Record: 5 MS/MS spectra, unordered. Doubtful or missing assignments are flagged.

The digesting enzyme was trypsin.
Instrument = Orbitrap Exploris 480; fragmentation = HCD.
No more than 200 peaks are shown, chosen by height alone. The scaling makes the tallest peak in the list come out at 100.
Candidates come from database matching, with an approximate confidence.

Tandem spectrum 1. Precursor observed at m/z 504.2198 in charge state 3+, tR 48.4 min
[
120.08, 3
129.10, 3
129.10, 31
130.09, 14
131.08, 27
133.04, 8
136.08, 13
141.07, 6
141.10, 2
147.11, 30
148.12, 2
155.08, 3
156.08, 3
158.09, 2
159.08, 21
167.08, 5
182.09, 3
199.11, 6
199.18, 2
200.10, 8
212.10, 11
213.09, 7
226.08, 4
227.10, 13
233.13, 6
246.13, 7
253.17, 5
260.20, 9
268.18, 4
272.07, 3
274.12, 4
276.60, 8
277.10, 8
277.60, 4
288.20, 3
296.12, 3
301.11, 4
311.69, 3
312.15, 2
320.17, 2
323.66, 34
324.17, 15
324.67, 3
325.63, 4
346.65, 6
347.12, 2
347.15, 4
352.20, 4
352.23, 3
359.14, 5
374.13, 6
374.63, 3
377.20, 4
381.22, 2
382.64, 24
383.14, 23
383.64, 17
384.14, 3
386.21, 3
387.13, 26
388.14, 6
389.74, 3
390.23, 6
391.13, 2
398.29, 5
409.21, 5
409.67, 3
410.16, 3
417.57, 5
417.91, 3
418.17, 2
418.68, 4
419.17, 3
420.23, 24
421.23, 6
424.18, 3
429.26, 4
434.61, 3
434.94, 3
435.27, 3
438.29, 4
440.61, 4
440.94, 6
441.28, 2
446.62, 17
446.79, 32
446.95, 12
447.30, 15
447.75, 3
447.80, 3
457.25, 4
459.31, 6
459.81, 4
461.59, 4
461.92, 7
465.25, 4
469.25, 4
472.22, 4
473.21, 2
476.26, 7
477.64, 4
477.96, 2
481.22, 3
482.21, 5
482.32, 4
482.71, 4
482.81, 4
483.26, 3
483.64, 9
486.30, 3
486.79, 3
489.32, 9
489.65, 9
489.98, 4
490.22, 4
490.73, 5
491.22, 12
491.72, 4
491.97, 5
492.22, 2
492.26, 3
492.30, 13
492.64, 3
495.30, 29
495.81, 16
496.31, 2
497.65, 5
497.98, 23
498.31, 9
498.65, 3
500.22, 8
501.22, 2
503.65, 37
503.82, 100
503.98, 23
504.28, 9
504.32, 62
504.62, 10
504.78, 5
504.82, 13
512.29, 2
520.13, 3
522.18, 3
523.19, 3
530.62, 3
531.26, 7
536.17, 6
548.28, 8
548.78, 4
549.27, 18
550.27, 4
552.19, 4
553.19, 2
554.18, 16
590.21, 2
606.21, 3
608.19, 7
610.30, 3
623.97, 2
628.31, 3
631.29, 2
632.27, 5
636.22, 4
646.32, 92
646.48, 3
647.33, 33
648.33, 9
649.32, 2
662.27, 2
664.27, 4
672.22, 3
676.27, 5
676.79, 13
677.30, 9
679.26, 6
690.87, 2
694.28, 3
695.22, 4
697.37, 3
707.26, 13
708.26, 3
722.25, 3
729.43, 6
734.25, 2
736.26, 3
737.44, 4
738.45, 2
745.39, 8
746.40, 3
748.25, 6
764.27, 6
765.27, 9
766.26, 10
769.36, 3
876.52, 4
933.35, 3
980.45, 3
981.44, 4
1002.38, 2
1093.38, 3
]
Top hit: ASAQGDPDVPEC[+57.0215]LK + an aluminium ion in place of three protons (+23.958 Da) (site open)
Confidence in the match: high
Alternative assignments: none found
Assigned peaks:
y5 646.32
y5 2+ 323.66
y5 isotope 647.33
y1-H2O 129.10
y1 147.11
a2 131.08
PEC[+57.0215] internal 387.13
y3 420.23
b2 159.08
y4 549.27
y5 2+ isotope 324.17
y1-NH3 130.09
y12 2+ 676.79
y8 2+ 491.22
b3-H2O 212.10
b8 766.26
y5 2nd isotope 648.33
y2 260.20
y12 2+ isotope 677.30
Imm-C(cam) 133.04
PEC[+57.0215]L internal 500.22
y6 745.39
y4-H2O 531.26
y3 isotope 421.23
b8-H2O 748.25
PEC[+57.0215] internal isotope 388.14
b2-H2O 141.07
y8-H2O 2+ 482.21
y11-H2O 2+ 632.27
y8-H2O 2+ isotope 482.71
y8 981.44
y8 2+ isotope 491.72
y4 isotope 550.27
QGD internal 301.11
y5-H2O 628.31
y6 isotope 746.40
y5 2+ 2nd isotope 324.67
y1 isotope 148.12
PEC[+57.0215]L internal isotope 501.22
y8 2+ 2nd isotope 492.22

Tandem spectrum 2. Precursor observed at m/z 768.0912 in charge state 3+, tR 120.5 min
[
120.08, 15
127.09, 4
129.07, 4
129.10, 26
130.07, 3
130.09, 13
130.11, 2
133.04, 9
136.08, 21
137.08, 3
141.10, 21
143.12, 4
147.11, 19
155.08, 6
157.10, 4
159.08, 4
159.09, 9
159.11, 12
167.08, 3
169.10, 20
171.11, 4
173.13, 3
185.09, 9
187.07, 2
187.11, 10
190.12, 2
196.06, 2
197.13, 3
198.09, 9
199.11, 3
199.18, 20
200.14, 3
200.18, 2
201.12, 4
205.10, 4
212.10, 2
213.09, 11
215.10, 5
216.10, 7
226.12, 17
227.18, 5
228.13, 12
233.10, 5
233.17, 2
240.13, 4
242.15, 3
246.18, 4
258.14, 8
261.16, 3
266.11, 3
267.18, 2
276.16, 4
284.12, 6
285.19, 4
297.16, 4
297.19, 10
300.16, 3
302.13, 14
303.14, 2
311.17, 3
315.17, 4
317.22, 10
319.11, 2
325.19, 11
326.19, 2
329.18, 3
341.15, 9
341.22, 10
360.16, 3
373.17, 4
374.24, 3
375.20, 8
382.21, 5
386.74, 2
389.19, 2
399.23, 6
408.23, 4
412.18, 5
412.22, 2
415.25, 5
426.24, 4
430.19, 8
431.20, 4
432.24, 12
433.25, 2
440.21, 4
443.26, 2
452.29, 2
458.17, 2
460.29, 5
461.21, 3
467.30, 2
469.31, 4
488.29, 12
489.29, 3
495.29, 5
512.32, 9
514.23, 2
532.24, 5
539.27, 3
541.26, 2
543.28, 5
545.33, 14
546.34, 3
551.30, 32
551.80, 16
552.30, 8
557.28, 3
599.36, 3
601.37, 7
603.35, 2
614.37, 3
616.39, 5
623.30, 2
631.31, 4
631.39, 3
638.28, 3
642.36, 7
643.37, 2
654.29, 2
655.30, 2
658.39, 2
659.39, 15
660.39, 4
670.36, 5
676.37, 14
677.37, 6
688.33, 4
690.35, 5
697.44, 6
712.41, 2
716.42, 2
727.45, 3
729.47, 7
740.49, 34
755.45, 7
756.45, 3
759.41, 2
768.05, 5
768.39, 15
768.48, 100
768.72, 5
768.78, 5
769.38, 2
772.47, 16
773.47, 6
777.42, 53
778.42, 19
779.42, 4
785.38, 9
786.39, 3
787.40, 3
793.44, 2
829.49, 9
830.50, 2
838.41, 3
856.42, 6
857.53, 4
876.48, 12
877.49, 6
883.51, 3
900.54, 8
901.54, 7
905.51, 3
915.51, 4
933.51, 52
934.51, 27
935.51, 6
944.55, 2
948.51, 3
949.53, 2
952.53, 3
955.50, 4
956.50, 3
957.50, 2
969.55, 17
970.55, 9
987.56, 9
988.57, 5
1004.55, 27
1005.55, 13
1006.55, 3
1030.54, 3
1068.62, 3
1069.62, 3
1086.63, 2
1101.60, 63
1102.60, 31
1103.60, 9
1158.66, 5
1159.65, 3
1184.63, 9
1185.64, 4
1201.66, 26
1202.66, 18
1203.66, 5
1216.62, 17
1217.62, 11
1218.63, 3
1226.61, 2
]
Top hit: [+43.0058]-KLNLFIGASVDPAGVTMIDAVK
Confidence in the match: high
Alternative assignments: none found
Calculated mass: 2301.2403 Da | Matched intensity: 69% | Bonds covered: 20 of 21 | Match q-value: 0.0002
Assigned peaks:
y11 1101.60
y7 777.42
y9 933.51
y11 2+ 551.30
y11 isotope 1102.60
y10 1004.55
y9 isotope 934.51
y1-H2O 129.10
b11 1201.66
PA-CO internal 141.10
PA internal 169.10
y1 147.11
y7 isotope 778.42
b11 isotope 1202.66
b9-H2O 969.55
y12 1216.62
PAG internal 226.12
y11 2+ isotope 551.80
b6 772.47
Imm-F 120.08
b5 659.39
y6 676.37
SVD internal 302.13
y5 545.33
y10 isotope 1005.55
y1-NH3 130.09
y4 432.24
y3 2+ 159.11
LNLF internal 488.29
y8 876.48
LN internal 228.13
y12 isotope 1217.62
DP internal 213.09
PAGV internal 325.19
y3 317.22
LNL internal 341.22
SV internal 187.11
y11 2nd isotope 1103.60
DPAG internal 341.15
b4 512.32
b9 987.56
b11-NH3 1184.63
GAS-H2O internal 198.09
DP-CO internal 185.09
b7 829.49
y11 2+ 2nd isotope 552.30
b8 900.54
NLF internal 375.20
ASV internal 258.14
b5-NH3 642.36
b6-NH3 755.45
GAS internal 216.10
b8 isotope 901.54
y9 2nd isotope 935.51
DPA internal 284.12
b3 399.23
b6 isotope 773.47
y8 isotope 877.49
y6 isotope 677.37
b7 2+ 415.25
VD internal 215.10
b9 isotope 988.57
b4-NH3 495.29
b11 2nd isotope 1203.66
TM internal 233.10
b3-NH3 382.21
ASV-H2O internal 240.13
b2 285.19
MIDA internal 431.20
b5 isotope 660.39
y2 246.18
GA internal 129.07
TM-CO internal 205.10
PAGVT internal 426.24
VT internal 201.12
AS internal 159.08
GASV internal 315.17
IG-CO internal 143.12
b11-NH3 isotope 1185.64
y7 2nd isotope 779.42
IG internal 171.11
ASVD internal 373.17
GV internal 157.10
PAGVTM internal 557.28
MID internal 360.16
y12 2nd isotope 1218.63
IGA internal 242.15
LNLF internal isotope 489.29
LN-CO internal 200.14
b10-H2O 1068.62
TMID internal 461.21
IGAS internal 329.18
y10 2nd isotope 1006.55
LF internal 261.16
LFI internal 374.24
IDA internal 300.16
b8-NH3 883.51
a5 631.39
VT-CO internal 173.13
y5 isotope 546.34
b10-H2O isotope 1069.62
y4 isotope 433.25
y1-H2O isotope 130.11
SVD internal isotope 303.14
DA internal 187.07
b10 1086.63
b7 isotope 830.50
y7-H2O 759.41
PAGV internal isotope 326.19
LF-CO internal 233.17
b6 2+ 386.74
b5-NH3 isotope 643.37
b2-H2O 267.18
GVTM internal 389.19

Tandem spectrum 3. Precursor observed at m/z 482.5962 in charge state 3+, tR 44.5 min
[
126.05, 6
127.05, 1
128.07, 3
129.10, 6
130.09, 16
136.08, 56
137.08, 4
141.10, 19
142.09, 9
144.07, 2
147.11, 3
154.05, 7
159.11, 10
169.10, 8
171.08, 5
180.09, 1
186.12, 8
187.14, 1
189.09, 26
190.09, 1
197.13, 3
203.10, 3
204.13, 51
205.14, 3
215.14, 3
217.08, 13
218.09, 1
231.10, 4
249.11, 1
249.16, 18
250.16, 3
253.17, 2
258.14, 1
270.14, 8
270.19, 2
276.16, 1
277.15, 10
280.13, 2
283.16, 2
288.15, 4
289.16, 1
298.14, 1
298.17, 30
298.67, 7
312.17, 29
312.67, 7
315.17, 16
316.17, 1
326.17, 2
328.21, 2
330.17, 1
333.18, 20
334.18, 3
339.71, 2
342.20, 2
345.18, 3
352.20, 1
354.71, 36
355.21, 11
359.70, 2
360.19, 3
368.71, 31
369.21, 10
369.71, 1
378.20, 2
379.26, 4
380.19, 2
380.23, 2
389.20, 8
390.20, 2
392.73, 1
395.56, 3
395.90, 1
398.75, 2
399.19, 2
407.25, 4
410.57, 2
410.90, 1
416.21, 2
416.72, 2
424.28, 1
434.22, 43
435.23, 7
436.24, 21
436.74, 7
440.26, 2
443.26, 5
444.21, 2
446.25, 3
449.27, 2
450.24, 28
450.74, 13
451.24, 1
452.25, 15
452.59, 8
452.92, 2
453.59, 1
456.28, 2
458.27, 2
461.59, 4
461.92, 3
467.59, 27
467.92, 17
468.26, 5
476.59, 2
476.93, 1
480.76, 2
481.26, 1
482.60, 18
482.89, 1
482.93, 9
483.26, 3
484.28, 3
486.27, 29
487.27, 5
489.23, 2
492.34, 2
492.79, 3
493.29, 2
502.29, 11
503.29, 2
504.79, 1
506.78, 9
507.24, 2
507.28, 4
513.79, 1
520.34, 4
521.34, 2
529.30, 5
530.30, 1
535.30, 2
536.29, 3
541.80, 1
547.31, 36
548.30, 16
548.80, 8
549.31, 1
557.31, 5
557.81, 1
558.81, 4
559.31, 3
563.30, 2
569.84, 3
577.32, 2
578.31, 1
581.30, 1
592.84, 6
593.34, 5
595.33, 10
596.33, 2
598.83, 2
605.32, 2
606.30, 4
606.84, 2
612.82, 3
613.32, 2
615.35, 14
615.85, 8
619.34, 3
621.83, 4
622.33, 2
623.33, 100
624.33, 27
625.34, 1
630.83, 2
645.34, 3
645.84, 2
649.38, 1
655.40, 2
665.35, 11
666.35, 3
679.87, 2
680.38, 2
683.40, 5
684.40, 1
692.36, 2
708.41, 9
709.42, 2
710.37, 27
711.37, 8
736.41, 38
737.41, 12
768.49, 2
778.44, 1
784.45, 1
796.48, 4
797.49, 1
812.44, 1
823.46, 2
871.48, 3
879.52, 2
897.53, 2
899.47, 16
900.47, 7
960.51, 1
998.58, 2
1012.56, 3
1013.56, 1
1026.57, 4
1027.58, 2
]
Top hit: SELRHLYLTE[+57.0215]K
Confidence in the match: low
Alternative assignments: SELRHLYLTEK[+57.0215] (very low)
Same sequence; the site is what is uncertain.
Assigned peaks, assuming the first:
b5 623.33
Imm-Y 136.08
y3 434.22
b6 736.41
y4 547.31
b6 2+ 368.71
b4 486.27
b5 2+ 312.17
b7 2+ 450.24
y5 710.37
b5 isotope 624.33
a2 189.09
y2 333.18
precursor 3+ 482.60
LY-CO internal 249.16
b9-H2O 2+ 548.30
b7 899.47
y2-H2O 315.17
y1-NH3 130.09
y9 2+ 615.35
b7 2+ isotope 450.74
b2 217.08
b6 isotope 737.41
LY internal 277.15
a5 595.33
b6 2+ isotope 369.21
precursor 3+ isotope 482.93
b8 2+ 506.78
a6 708.41
y5 isotope 711.37
b9-H2O 2+ isotope 548.80
y9 2+ isotope 615.85
b5 2+ isotope 312.67
b7 isotope 900.47
y3 isotope 435.23
y1-H2O 129.10
b4 isotope 487.27
y4-H2O 529.30
b9 2+ 557.31
LRH internal 407.25
y8 2+ 558.81
Imm-Y isotope 137.08
b5-NH3 606.30
b8 2+ isotope 507.28
LRHL internal 520.34
b6-NH3 2+ 360.19
precursor 3+ 2nd isotope 483.26
LT internal 215.14
y2 isotope 334.18
b8 1012.56
ELRH internal 536.29
a7 871.48
LT-H2O internal 197.13
y1 147.11
LY-CO internal isotope 250.16
y8 2+ isotope 559.31
y10 2+ isotope 680.38
y9 3+ 410.57
a6 isotope 709.42
y6 823.46
y10 2+ 679.87
LR internal 270.19
b5-H2O 605.32
y5-H2O 692.36
b6-H2O 2+ 359.70
a4 458.27
y7 2+ 480.76
YLT internal 378.20
y3-H2O 416.21
LRHL internal isotope 521.34
a5 isotope 596.33
y9-NH3 2+ 606.84
precursor-H2O 3+ 476.59
y10 3+ 453.59
b7 2+ 2nd isotope 451.24
b9 2+ isotope 557.81
b9-H2O 2+ 2nd isotope 549.31
y4-H2O isotope 530.30
a2 isotope 190.09
y7 960.51
y2-H2O isotope 316.17
b2 isotope 218.09
y9 3+ isotope 410.90
b5 2nd isotope 625.34
precursor-H2O 3+ isotope 476.93
b8 isotope 1013.56
y7 2+ isotope 481.26
b6 2+ 2nd isotope 369.71
LT-CO internal 187.14
b3 330.17

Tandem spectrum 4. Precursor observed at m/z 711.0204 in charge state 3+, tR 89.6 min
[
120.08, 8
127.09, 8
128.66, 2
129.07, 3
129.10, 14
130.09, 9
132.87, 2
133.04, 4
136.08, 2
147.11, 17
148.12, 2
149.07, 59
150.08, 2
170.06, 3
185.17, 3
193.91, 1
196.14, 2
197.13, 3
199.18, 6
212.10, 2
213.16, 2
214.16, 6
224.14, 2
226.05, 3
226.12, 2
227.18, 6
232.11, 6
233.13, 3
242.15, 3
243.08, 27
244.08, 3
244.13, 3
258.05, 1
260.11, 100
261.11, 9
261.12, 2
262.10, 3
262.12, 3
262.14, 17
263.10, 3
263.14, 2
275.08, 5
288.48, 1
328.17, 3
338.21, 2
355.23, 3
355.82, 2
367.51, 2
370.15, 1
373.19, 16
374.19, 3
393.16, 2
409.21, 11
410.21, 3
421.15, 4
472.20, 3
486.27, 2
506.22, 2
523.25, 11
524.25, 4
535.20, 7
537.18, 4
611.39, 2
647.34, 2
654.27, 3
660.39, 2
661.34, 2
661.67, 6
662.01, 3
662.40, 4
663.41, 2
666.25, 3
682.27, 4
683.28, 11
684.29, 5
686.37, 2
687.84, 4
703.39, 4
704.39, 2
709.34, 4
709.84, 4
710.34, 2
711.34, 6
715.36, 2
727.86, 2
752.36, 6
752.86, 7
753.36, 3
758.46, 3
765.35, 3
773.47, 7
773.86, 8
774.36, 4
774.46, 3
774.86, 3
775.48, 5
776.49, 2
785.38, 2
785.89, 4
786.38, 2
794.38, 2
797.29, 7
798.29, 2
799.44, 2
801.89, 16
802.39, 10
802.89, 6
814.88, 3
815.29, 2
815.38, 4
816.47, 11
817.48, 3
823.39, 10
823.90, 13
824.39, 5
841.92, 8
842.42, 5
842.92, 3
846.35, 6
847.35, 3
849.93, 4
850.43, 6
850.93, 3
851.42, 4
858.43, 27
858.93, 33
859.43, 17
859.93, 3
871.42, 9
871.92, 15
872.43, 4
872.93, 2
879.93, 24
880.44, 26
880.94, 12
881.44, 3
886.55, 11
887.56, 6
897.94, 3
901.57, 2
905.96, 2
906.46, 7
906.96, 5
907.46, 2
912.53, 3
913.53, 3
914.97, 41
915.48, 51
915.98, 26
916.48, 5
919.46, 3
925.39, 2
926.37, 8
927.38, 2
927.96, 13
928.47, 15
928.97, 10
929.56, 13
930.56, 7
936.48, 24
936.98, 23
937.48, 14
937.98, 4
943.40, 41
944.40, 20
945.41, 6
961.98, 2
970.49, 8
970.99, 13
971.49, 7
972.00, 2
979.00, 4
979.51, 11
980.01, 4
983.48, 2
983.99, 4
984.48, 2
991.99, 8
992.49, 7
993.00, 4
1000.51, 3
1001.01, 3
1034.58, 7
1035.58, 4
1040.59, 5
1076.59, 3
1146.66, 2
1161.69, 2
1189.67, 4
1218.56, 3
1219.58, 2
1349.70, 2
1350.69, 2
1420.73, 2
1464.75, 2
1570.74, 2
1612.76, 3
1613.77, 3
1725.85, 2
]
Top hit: MQILVERFK[+43.0058]PYC[+57.0215]NFDK
Confidence in the match: moderate
Alternative assignments: none found
Assigned peaks:
b2 260.11
y7 943.40
b2-NH3 243.08
y13 2+ isotope 880.44
y14 2+ 936.48
y13 2+ 879.93
y14 2+ isotope 936.98
y7 isotope 944.40
y1 147.11
y2 262.14
b3 373.19
y14-NH3 2+ isotope 928.47
y13-NH3 2+ isotope 871.92
y14 2+ 2nd isotope 937.48
y1-H2O 129.10
y14-NH3 2+ 927.96
y12 2+ isotope 823.90
y13 2+ 2nd isotope 880.94
y3 409.21
y4 523.25
y5 683.28
y12 2+ 823.39
y14-NH3 2+ 2nd isotope 928.97
y13-NH3 2+ 871.42
b2 isotope 261.11
y1-NH3 130.09
y7-NH3 926.37
y15-NH3 2+ 991.99
Imm-F 120.08
y11 2+ 773.86
y15-NH3 2+ isotope 992.49
PYC[+57.0215]NFD internal 797.29
PYC[+57.0215]N internal 535.20
QI-CO internal 214.16
IL internal 227.18
y6 846.35
y7 2nd isotope 945.41
a2 232.11
IL-CO internal 199.18
C[+57.0215]N internal 275.08
y12 2+ 2nd isotope 824.39
y5 isotope 684.29
y10 2+ 709.34
y15-NH3 2+ 2nd isotope 993.00
PYC[+57.0215] internal 421.15
y13-NH3 2+ 2nd isotope 872.43
y11 2+ isotope 774.36
y14 2+ 3rd isotope 937.98
C[+57.0215]NFD internal 537.18
y12-NH3 2+ isotope 815.38
y4 isotope 524.25
PYC[+57.0215]NF internal 682.27
y10 2+ isotope 709.84
Imm-C(cam) 133.04
PY-CO internal 233.13
y15 2+ isotope 1001.01
y11-NH3 2+ 765.35
y2-H2O 244.13
y6 isotope 847.35
b2-NH3 isotope 244.08
y11 2+ 2nd isotope 774.86
y13 2+ 3rd isotope 881.44
y3 isotope 410.21
b3 isotope 374.19
y5-NH3 666.25
FD internal 263.10
NF internal 262.12
y12-NH3 2+ 814.88
QIL internal 355.23
y15 2+ 1000.51
QI internal 242.15
y7 2+ 472.20
LV-CO internal 185.17
Imm-Y 136.08
y7-H2O 925.39
PY internal 261.12
PYC[+57.0215]NFD internal isotope 798.29
LV internal 213.16
b4 486.27
y4-NH3 506.22
y7-NH3 isotope 927.38
y10 2+ 2nd isotope 710.34
y1 isotope 148.12
y13-NH3 2+ 3rd isotope 872.93
y2 isotope 263.14

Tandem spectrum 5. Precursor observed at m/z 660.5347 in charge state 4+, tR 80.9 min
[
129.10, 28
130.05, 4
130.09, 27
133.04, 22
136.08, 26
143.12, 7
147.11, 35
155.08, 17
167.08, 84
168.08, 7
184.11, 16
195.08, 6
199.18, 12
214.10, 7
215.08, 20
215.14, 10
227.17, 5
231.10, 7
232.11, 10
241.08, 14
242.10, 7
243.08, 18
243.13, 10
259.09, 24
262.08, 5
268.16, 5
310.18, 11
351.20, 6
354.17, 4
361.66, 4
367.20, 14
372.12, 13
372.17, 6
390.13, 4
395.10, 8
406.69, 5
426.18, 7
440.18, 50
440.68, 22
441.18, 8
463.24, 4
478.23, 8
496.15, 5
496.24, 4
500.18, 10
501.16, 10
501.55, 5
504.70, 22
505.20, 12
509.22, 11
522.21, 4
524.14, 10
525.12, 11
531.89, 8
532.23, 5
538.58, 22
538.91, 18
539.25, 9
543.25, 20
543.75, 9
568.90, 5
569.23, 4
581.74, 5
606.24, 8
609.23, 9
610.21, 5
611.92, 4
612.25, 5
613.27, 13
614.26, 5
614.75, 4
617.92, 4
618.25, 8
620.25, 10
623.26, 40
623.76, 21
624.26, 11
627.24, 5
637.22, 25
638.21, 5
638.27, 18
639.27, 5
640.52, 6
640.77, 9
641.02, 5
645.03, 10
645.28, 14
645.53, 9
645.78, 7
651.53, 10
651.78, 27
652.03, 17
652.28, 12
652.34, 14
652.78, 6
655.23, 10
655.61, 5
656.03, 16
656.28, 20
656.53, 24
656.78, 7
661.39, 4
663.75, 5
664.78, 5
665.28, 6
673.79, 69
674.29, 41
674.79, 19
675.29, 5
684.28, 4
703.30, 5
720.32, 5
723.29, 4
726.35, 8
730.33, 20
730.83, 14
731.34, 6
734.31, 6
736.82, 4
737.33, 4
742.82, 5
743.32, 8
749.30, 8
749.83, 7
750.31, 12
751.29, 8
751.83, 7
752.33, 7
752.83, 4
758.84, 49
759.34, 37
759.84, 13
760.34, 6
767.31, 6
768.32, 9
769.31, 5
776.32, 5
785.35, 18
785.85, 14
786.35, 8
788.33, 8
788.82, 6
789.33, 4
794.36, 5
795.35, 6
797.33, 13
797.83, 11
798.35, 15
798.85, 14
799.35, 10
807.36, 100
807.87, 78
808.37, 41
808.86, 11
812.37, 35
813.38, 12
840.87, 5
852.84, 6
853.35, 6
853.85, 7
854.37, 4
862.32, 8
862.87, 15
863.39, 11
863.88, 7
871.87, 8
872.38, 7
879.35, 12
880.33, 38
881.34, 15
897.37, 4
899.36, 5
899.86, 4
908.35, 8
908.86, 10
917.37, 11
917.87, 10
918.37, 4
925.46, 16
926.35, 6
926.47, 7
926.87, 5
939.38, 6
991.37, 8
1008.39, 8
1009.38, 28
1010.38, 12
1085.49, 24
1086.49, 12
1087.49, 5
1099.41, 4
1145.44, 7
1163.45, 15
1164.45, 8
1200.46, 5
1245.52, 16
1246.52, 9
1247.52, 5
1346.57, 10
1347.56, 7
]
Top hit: QMEELIEEPGLTC[+57.0215]C[+57.0215]IC[+57.0215]REGYK, carrying an aluminium ion in place of three protons (+23.958 Da) at an undetermined site
Confidence in the match: high
Alternative assignments: none found
Assigned peaks:
y13 2+ 807.36
y13 2+ isotope 807.87
y10 2+ 673.79
y12 2+ 758.84
y13 2+ 2nd isotope 808.37
y10 2+ isotope 674.29
y9 2+ 623.26
b7-NH3 880.33
y12 2+ isotope 759.34
y1 147.11
y6 812.37
y1-H2O 129.10
b8-NH3 1009.38
y1-NH3 130.09
Imm-Y 136.08
b5-H2O 637.22
EE internal 259.09
precursor-NH3 4+ isotope 656.53
y8 1085.49
Imm-C(cam) 133.04
y13 3+ 538.58
y9 2+ isotope 623.76
y8 2+ 543.25
precursor-NH3 4+ 656.28
y11 2+ 730.33
y10 2+ 2nd isotope 674.79
b2-NH3 243.08
y13 3+ isotope 538.91
PG internal 155.08
y7 925.46
precursor-H2O 4+ 656.03
y9 1245.52
b10-NH3 1163.45
y14-H2O 2+ 862.87
b7-NH3 isotope 881.34
EE-H2O internal 241.08
y5 652.34
y3 367.20
y11 2+ isotope 730.83
y12 2+ 2nd isotope 759.84
b3-NH3 372.12
LI-CO internal 199.18
b7-H2O 879.35
y8 isotope 1086.49
b8-NH3 isotope 1010.38
y6 isotope 813.38
b6-H2O 750.31
EE[+23.9581]LI internal 509.22
y9 2+ 2nd isotope 624.26
b4-NH3 525.12
y2 310.18
y13 2+ 3rd isotope 808.86
a2 232.11
y10 1346.57
b5 655.23
LT internal 215.14
IE internal 243.13
b4-H2O 524.14
y13 3+ 2nd isotope 539.25
y8 2+ isotope 543.75
b6 768.32
y9 isotope 1246.52
b6-NH3 751.29
y4-H2O 478.23
b10-NH3 isotope 1164.45
b8-H2O 1008.39
y10 isotope 1347.56
precursor-NH3 4+ 2nd isotope 656.78
y12-H2O 2+ 749.83
EE-CO internal 231.10
b2-H2O 242.10
y12 2+ 3rd isotope 760.34
IEE internal 372.17
y6-NH3 795.35
y10-H2O 2+ isotope 665.28
y6 2+ 406.69
PGL internal 268.16
b5-NH3 638.21
y10 2+ 3rd isotope 675.29
y10-H2O 2+ 664.78
TC[+57.0215] internal 262.08
a5 627.24
y6-H2O 794.36
y9 2nd isotope 1247.52
y9-H2O 2+ 614.26
y8 2nd isotope 1087.49
LI internal 227.17
b7 897.37
IEE-H2O internal 354.17
y4 496.24
y9-NH3 2+ 614.75
y7 2+ 463.24